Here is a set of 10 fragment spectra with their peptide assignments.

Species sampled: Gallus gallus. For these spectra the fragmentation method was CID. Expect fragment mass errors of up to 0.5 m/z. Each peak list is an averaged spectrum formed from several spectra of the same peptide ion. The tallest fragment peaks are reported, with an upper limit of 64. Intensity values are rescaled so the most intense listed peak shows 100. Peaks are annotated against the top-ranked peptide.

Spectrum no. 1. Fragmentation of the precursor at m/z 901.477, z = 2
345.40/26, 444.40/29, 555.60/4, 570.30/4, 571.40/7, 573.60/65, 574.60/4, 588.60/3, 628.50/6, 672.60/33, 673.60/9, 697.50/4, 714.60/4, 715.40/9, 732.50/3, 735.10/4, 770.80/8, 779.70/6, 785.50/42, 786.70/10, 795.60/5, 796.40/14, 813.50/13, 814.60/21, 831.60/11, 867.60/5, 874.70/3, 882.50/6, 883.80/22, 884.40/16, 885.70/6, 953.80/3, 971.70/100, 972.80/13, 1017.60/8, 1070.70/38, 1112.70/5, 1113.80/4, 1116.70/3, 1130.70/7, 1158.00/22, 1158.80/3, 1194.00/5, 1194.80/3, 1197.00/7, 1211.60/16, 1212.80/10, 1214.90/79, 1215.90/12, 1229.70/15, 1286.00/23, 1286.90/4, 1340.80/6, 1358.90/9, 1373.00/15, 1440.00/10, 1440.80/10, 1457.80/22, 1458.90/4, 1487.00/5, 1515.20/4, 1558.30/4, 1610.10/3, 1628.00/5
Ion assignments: 345.40 [y(3)], 444.40 [y(4)], 573.60 [y(5)], 672.60 [y(6)], 785.50 [y(7)], 971.70 [y(9)], 1070.70 [y(10)], 1158.00 [y(11)], 1214.90 [y(12)], 1286.00 [y(13)], 1373.00 [y(14)], 779.70 [y(16)²⁺], 588.60 [b(6)], 732.50 [b(8)], 831.60 [b(9)], 1017.60 [b(11)], 1130.70 [b(12)], 1229.70 [b(13)], 1358.90 [b(14)], 1457.80 [b(15)], 1628.00 [b(17)], 555.60 [y(5)-H2O], 883.80 [y(8)-NH3], 953.80 [y(9)-H2O], 1197.00 [y(12)-H2O], 570.30 [b(6)-H2O], 571.40 [b(6)-NH3], 628.50 [b(7)-NH3], 714.60 [b(8)-H2O], 715.40 [b(8)-NH3], 813.50 [b(9)-H2O], 814.60 [b(9)-NH3], 885.70 [b(10)-NH3], 1112.70 [b(12)-H2O], 1211.60 [b(13)-H2O], 1340.80 [b(14)-H2O], 1440.00 [b(15)-H2O], 1610.10 [b(17)-H2O], 874.70 [a(10)], 574.60 [y(5) isotope], 673.60 [y(6) isotope], 972.80 [y(9) isotope], 1158.80 [y(11) isotope], 1215.90 [y(12) isotope], 1286.90 [y(13) isotope], 1440.80 [b(15)-H2O isotope], 1458.90 [b(15) isotope]
ID: LMANSAGSVADLVEVGIR (prob. 99%)
Source protein: Vitellogenin-2 (VTG2, P02845) | Position in protein: 666-683

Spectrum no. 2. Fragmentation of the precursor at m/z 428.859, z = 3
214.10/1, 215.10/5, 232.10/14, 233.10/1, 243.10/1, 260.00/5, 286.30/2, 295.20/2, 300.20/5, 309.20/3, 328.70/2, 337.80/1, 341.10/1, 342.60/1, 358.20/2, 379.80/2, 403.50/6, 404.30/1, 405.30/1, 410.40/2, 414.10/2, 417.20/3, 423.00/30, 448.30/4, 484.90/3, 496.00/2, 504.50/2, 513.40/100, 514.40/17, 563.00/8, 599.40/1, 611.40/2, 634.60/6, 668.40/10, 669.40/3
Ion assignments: 448.30 [y(3)], 668.40 [y(5)], 403.50 [y(6)²⁺], 484.90 [y(7)²⁺], 513.40 [y(8)²⁺], 563.00 [y(9)²⁺], 260.00 [b(2)], 309.20 [b(5)²⁺], 232.10 [a(2)], 423.00 [p-H2O³⁺], 669.40 [y(5) isotope]
ID: C(cam)VGYHGYC(cam)IR (prob. 99%)
Source protein: Gallinacin-11 (GAL11, Q6IV20) | Position in protein: 30-39

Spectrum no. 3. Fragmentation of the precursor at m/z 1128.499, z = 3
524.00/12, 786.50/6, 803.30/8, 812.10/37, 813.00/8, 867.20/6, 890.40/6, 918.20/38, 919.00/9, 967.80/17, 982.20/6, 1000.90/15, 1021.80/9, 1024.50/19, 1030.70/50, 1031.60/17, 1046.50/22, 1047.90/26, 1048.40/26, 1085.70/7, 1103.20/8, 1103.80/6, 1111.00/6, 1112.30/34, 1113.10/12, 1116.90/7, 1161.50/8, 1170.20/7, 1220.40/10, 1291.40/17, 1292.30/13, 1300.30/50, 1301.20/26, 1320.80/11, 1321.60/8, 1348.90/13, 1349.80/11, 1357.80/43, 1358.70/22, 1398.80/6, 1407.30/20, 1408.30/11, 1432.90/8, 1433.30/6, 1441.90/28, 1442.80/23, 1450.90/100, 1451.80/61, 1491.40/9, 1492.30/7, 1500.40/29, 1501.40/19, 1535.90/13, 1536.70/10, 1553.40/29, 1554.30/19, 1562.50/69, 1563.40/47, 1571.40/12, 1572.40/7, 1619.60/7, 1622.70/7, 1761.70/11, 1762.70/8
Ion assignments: 890.40 [y(8)], 1046.50 [y(9)], 524.00 [y(9)²⁺], 1622.70 [y(14)], 812.10 [y(14)²⁺], 918.20 [y(16)²⁺], 982.20 [y(17)²⁺], 1030.70 [y(18)²⁺], 1220.40 [y(21)²⁺], 1300.30 [y(22)²⁺], 867.20 [y(22)³⁺], 1357.80 [y(23)²⁺], 1407.30 [y(24)²⁺], 1450.90 [y(25)²⁺], 967.80 [y(25)³⁺], 1500.40 [y(26)²⁺], 1535.90 [y(27)²⁺], 1024.50 [y(27)³⁺], 1571.40 [y(28)²⁺], 1085.70 [y(29)³⁺], 1761.70 [b(16)], 1432.90 [b(25)²⁺], 1562.50 [b(28)²⁺], 1553.40 [b(28)-H2O²⁺], 1047.90 [b(19)²⁺ or y(28)³⁺], 1103.20 [b(20)-H2O²⁺ or y(19)-H2O²⁺], 1112.30 [y(19)²⁺ or b(20)²⁺], 1762.70 [b(16) isotope]
ID: ELAAVSVDC(cam)SEYPKPDC(cam)TAEDRPLC(cam)GSDNK (prob. 99%)
Source protein: Ovomucoid (P01005) | Position in protein: 154-183

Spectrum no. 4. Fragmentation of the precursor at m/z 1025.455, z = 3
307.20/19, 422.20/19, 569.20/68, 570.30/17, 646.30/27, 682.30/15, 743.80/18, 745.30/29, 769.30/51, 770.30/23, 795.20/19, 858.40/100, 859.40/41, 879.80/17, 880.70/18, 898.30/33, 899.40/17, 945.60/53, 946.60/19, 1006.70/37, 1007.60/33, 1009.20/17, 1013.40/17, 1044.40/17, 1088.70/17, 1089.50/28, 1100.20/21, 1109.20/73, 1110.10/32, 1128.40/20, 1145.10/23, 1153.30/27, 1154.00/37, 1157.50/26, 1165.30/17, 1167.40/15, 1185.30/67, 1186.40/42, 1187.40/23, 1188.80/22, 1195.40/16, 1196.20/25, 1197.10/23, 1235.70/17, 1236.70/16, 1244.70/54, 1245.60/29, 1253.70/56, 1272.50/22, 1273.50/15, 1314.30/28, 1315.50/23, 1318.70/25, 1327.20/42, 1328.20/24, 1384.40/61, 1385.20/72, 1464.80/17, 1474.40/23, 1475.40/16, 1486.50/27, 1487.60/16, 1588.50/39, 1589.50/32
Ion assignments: 307.20 [y(2)], 422.20 [y(3)], 569.20 [y(4)], 682.30 [y(5)], 769.30 [y(6)], 898.30 [y(7)], 1128.40 [y(9)], 1185.30 [y(10)], 1474.40 [y(12)], 1588.50 [y(13)], 795.20 [y(13)²⁺], 1109.20 [y(18)²⁺], 1165.30 [y(19)²⁺], 646.30 [b(6)], 745.30 [b(7)], 858.40 [b(8)], 1044.40 [b(9)], 1157.50 [b(10)], 743.80 [b(13)²⁺], 945.60 [b(16)²⁺], 1154.00 [b(20)²⁺], 1253.70 [b(22)²⁺], 1327.20 [b(23)²⁺], 1384.40 [b(24)²⁺], 1464.80 [b(25)²⁺], 1167.40 [y(10)-H2O], 1244.70 [b(22)-H2O²⁺], 1272.50 [y(21)²⁺ or b(11)], 570.30 [y(4) isotope], 770.30 [y(6) isotope], 859.40 [b(8) isotope], 899.40 [y(7) isotope], 1186.40 [y(10) isotope], 1475.40 [y(12) isotope], 1589.50 [y(13) isotope]
ID: YGRGPDVIWLDDVNC(cam)EGTEESIFDC(cam)K (prob. 99%)

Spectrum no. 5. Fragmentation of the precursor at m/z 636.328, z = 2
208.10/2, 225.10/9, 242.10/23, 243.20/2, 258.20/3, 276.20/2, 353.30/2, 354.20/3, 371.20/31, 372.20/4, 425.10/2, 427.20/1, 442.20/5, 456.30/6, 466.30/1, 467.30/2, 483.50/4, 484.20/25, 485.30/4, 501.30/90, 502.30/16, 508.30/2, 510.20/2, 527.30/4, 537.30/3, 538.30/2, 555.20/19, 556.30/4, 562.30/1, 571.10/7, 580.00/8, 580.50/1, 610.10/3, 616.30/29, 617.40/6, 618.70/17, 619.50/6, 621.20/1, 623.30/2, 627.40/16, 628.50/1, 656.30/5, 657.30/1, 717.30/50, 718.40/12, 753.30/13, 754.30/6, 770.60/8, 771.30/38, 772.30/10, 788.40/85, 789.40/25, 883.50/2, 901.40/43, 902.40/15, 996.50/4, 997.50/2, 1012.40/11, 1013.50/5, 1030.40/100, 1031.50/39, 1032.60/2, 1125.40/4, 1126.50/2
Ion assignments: 501.30 [y(5)], 616.30 [y(6)], 717.30 [y(7)], 788.40 [y(8)], 901.40 [y(9)], 1030.40 [y(10)], 580.00 [y(11)²⁺], 242.10 [b(2)], 371.20 [b(3)], 484.20 [b(4)], 555.20 [b(5)], 656.30 [b(6)], 771.30 [b(7)], 996.50 [b(10)], 1125.40 [b(11)], 258.20 [y(2)-H2O], 883.50 [y(9)-H2O], 1012.40 [y(10)-H2O], 225.10 [b(2)-NH3], 354.20 [b(3)-NH3], 467.30 [b(4)-NH3], 537.30 [b(5)-H2O], 753.30 [b(7)-H2O], 456.30 [a(4)], 527.30 [a(5)], 627.40 [p-H2O²⁺], 372.20 [b(3) isotope], 485.30 [b(4) isotope], 502.30 [y(5) isotope], 556.30 [b(5) isotope], 617.40 [y(6) isotope], 657.30 [b(6) isotope], 718.40 [y(7) isotope], 772.30 [b(7) isotope], 789.40 [y(8) isotope], 902.40 [y(9) isotope], 997.50 [b(10) isotope], 1031.50 [y(10) isotope], 1126.50 [b(11) isotope]
ID: IQEIATDPGAEK (prob. 99%)
Source protein: Mucin-5B (MUC5B, Q98UI9) | Position in protein: 941-952

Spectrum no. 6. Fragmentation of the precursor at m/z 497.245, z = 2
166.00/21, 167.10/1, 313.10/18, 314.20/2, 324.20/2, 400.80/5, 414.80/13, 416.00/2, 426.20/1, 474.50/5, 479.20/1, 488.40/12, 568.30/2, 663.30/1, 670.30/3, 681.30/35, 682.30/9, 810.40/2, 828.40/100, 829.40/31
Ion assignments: 166.00 [y(1)], 313.10 [y(2)], 426.20 [y(3)], 670.30 [y(5)], 324.20 [b(3)], 568.30 [b(5)], 681.30 [b(6)], 828.40 [b(7)], 414.80 [b(7)²⁺], 663.30 [b(6)-H2O], 810.40 [b(7)-H2O], 488.40 [p-H2O²⁺], 682.30 [b(6) isotope], 829.40 [b(7) isotope]
ID: ADHPFLFF (prob. 98%)
Source protein: Ovalbumin-related protein Y (SERPINB14B, P01014) | Position in protein: 363-370

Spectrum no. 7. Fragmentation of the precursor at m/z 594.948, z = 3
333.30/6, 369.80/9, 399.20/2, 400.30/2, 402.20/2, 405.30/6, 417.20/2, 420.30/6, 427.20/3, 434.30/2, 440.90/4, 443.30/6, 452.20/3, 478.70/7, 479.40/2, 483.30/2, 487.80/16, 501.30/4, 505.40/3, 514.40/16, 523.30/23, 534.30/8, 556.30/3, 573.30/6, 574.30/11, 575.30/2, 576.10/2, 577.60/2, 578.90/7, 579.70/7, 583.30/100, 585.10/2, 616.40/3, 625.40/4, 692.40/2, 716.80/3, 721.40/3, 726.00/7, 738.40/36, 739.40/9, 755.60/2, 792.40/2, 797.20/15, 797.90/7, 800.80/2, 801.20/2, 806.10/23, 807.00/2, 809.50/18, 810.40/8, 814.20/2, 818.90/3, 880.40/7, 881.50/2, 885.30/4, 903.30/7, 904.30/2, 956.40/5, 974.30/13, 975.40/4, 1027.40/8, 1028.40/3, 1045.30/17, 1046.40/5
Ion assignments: 333.30 [y(2)], 420.30 [y(3)], 534.30 [y(4)], 738.40 [y(6)], 369.80 [y(6)²⁺], 809.50 [y(7)], 880.40 [y(8)], 755.60 [y(15)²⁺], 806.10 [y(16)²⁺], 501.30 [b(6)], 903.30 [b(10)], 974.30 [b(11)], 487.80 [b(11)²⁺], 1045.30 [b(12)], 523.30 [b(12)²⁺], 625.40 [b(14)²⁺], 726.00 [b(16)²⁺], 818.90 [b(17)²⁺], 573.30 [y(5)-H2O], 574.30 [y(5)-NH3], 483.30 [b(6)-H2O], 1027.40 [b(12)-H2O], 514.40 [b(12)-H2O²⁺], 797.20 [y(16)-H2O²⁺ or y(16)-NH3²⁺], 575.30 [y(5)-NH3 isotope], 739.40 [y(6) isotope], 810.40 [y(7) isotope], 881.50 [y(8) isotope], 904.30 [b(10) isotope], 975.40 [b(11) isotope], 1028.40 [b(12)-H2O isotope], 1046.40 [b(12) isotope]
ID: TATGAVEDSAAAFGNSWK (prob. 99%)
Source protein: Mucin-5B (MUC5B, Q98UI9) | Position in protein: 547-564

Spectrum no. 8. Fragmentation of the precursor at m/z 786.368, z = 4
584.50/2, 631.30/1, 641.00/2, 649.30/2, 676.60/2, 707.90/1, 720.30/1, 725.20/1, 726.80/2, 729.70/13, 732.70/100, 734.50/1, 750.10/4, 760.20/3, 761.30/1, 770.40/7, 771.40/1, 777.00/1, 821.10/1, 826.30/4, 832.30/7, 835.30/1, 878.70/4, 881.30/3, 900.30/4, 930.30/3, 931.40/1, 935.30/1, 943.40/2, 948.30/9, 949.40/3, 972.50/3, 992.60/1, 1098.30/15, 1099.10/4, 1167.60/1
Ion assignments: 584.50 [y(10)²⁺], 676.60 [y(12)²⁺], 878.70 [y(16)²⁺], 1098.30 [y(20)²⁺], 732.70 [y(20)³⁺], 832.30 [y(23)³⁺], 881.30 [y(24)³⁺], 900.30 [y(25)³⁺], 943.40 [y(26)³⁺], 948.30 [b(9)], 949.40 [b(9) isotope]
ID: DISEGFEGIPNDIDAAFALPAHSYHGNER (prob. 99%)

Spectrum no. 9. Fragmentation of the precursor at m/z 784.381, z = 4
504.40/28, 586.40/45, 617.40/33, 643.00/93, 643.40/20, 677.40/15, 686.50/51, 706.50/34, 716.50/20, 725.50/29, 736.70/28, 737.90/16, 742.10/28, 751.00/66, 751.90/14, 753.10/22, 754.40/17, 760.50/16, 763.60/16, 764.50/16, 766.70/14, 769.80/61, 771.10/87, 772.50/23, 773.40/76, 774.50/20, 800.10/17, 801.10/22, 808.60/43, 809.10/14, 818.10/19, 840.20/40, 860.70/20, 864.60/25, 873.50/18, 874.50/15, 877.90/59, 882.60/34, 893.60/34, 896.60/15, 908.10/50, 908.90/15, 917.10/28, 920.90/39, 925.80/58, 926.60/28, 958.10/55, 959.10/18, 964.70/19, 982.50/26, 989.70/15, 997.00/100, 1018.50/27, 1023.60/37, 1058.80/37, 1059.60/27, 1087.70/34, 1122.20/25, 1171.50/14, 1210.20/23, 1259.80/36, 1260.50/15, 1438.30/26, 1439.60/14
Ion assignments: 504.40 [y(4)], 617.40 [y(5)], 716.50 [y(6)], 773.40 [y(7)], 1018.50 [y(10)], 760.50 [y(15)²⁺], 818.10 [y(16)²⁺], 882.60 [y(17)²⁺], 925.80 [y(18)²⁺], 982.50 [y(19)²⁺], 1171.50 [b(11)], 586.40 [b(11)²⁺], 643.00 [b(12)²⁺], 686.50 [b(13)²⁺], 751.00 [b(14)²⁺], 808.60 [b(15)²⁺], 893.60 [b(17)²⁺], 958.10 [b(18)²⁺], 1023.60 [b(19)²⁺], 1058.80 [b(20)²⁺], 1087.70 [b(21)²⁺], 1210.20 [b(24)²⁺], 1259.80 [b(25)²⁺], 1438.30 [b(28)²⁺], 917.10 [y(18)-H2O²⁺], 1122.20 [b(22)-H2O²⁺], 774.50 [y(7) isotope]
ID: ISQAVHGAFMELSEDGIEMAGSTGVIEDIK (prob. 99%)
Source protein: Ovalbumin-related protein X (SERPINB14C, P01013) | Position in protein: 168-197

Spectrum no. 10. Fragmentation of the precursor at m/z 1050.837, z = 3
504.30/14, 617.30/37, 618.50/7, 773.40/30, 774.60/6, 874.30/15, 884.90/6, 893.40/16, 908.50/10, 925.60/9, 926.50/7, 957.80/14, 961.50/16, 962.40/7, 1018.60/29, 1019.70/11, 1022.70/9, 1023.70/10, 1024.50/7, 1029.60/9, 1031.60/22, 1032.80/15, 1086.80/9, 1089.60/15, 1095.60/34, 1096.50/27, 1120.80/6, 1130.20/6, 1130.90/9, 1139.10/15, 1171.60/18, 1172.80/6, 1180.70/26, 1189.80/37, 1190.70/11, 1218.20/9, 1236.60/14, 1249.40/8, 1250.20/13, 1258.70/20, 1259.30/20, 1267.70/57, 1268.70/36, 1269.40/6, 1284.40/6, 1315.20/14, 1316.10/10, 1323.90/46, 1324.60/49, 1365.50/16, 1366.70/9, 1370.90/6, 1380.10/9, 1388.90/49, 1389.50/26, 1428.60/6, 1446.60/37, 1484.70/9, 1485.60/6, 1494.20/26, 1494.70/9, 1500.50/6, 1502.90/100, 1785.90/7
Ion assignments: 504.30 [y(4)], 617.30 [y(5)], 773.40 [y(7)], 961.50 [y(9)], 1018.60 [y(10)], 1089.60 [y(11)], 1236.60 [y(12)], 1365.50 [y(13)], 1120.80 [y(21)²⁺], 1171.60 [b(11)], 1785.90 [b(17)], 957.80 [b(18)²⁺], 1031.60 [b(19)²⁺], 1095.60 [b(21)²⁺], 1139.10 [b(22)²⁺], 1189.80 [b(23)²⁺], 1218.20 [b(24)²⁺], 1267.70 [b(25)²⁺], 1324.60 [b(26)²⁺], 1388.90 [b(27)²⁺], 1446.60 [b(28)²⁺], 1502.90 [b(29)²⁺], 1130.20 [b(22)-H2O²⁺], 1180.70 [b(23)-H2O²⁺], 1315.20 [b(26)-H2O²⁺], 893.40 [b(17)²⁺ or b(9)-H2O], 1380.10 [b(27)-NH3²⁺ or b(27)-H2O²⁺], 774.60 [y(7) isotope], 962.40 [y(9) isotope], 1019.70 [y(10) isotope], 1366.70 [y(13) isotope]
ID: ISQAVHGAFMELSEDGIEM(ox)AGSTGVIEDIK (prob. 99%)
Source protein: Ovalbumin-related protein X (SERPINB14C, P01013) | Position in protein: 168-197